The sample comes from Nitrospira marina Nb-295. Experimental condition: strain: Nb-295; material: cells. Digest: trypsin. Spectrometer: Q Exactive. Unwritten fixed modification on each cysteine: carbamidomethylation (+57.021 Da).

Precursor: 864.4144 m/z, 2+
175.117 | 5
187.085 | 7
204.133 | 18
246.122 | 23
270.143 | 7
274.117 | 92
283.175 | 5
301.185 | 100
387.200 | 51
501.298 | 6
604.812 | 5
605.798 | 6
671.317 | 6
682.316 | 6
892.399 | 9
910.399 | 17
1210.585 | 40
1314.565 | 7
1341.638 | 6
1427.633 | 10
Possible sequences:
  SWLMPMHQTDSLPGK | 99%
PTMs: none
Calculated mass: 1726.8171 Da
Explained intensity: 87%
Cleavages seen: 7 of 14
Labelled peaks: y2 204.133; y3 301.185; y5 501.298; y11 1210.585; y11²⁺ 605.798; y12 1341.638; y12²⁺ 671.317; b2 274.117; b3 387.200; b11 1314.565; b12 1427.633; y3-H2O 283.175; a2 246.122